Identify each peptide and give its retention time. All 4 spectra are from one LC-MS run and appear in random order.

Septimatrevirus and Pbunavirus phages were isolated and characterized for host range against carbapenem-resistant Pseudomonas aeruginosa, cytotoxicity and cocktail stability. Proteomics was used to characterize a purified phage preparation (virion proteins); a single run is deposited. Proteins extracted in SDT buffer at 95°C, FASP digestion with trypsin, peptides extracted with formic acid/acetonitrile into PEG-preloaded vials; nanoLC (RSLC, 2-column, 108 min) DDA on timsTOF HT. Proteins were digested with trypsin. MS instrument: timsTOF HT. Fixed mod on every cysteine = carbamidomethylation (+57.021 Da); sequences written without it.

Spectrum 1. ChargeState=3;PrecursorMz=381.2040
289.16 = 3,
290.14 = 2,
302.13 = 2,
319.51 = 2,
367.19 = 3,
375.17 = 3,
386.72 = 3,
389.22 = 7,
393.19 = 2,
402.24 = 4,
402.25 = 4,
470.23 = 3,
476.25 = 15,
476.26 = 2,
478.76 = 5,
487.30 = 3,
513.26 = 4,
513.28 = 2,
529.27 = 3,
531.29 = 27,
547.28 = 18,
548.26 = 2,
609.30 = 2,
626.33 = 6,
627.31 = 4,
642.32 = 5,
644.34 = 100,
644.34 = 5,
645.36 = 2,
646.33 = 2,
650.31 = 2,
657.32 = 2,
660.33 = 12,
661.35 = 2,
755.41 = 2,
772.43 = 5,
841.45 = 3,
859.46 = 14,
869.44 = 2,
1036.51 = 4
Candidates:
  ANPSKPASVDR (prob. 99%)
Peak labels:
- 644.34: y6
- 547.28: y5
- 476.25: y4
- 859.46: y8
- 389.22: y3
- 626.33: y6-H2O
- 772.43: y7
- 478.76: y9^2
- 627.31: y6-NH3
- 289.16: b6-H2O^2
- 470.23: int. PASVD
- 529.27: y5-H2O
- 386.72: y7^2
- 841.45: y8-H2O
- 290.14: y2
- 755.41: y7-NH3
- 319.51: y9^3
RT: 20.5 min

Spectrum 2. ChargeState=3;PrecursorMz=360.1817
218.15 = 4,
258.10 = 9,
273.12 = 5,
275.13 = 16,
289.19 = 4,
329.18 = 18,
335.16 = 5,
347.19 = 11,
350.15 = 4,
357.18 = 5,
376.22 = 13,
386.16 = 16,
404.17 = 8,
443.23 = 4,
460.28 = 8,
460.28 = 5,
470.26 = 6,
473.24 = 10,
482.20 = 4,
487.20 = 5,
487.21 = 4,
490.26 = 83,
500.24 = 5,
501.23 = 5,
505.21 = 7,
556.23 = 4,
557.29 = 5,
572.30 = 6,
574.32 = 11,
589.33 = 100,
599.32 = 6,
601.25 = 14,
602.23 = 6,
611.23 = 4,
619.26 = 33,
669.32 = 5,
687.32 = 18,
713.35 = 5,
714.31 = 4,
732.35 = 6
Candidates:
  HHETNLEAK (prob. 99%)
Peak labels:
- 619.26: b5
- 329.18: y3-H2O
- 275.13: b2
- 386.16: b3-H2O
- 601.25: b5-H2O
- 574.32: y5
- 347.19: y3
- 404.17: b3
- 460.28: y4
- 505.21: b4
- 732.35: b6
- 602.23: b5-NH3
- 487.20: b4-H2O
- 557.29: y5-NH3
- 357.18: int. NLE
- 482.20: int. HETN
- 218.15: y2
RT: 18.3 min

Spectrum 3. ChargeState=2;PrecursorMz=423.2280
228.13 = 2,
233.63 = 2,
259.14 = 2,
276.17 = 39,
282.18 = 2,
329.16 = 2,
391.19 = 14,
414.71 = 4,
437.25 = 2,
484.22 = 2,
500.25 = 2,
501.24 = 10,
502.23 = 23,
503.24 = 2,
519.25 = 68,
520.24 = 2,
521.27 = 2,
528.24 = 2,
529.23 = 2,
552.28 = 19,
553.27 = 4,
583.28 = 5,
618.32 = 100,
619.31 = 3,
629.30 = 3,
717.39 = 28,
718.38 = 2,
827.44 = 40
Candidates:
  QVVQDTR (prob. 99%)
Peak labels:
- 618.32: y5
- 519.25: y4
- 276.17: y2
- 717.39: y6
- 502.23: y4-NH3
- 552.28: b5-H2O
- 391.19: y3
- 501.24: y4-H2O
- 414.71: prec-NH3^2
- 228.13: b2
- 437.25: b4-H2O
- 259.14: y2-NH3
RT: 20.2 min

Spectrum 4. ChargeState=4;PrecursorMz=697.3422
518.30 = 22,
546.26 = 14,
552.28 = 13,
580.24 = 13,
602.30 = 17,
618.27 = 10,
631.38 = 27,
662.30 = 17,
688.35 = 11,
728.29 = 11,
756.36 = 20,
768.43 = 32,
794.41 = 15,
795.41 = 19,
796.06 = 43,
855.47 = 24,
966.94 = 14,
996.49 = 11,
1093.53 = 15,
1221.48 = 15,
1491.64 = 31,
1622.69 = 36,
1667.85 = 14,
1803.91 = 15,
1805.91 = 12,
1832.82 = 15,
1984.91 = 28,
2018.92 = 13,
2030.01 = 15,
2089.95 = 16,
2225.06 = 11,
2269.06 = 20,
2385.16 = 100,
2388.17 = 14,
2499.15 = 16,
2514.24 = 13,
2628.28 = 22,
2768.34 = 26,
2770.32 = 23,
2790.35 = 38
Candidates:
  SADKPEQPEHDQEMPLVSHLTELR (prob. 99%)
Peak labels:
- 2385.16: y20
- 1622.69: b14
- 768.43: y6
- 1491.64: b13
- 631.38: y5
- 855.47: y7
- 518.30: y4
- 2628.28: y22
- 756.36: b7
- 2269.06: b20
- 602.30: y15^3
- 2499.15: b22
- 1832.82: b16
- 1667.85: y14
- 2018.92: b18
RT: 64.1 min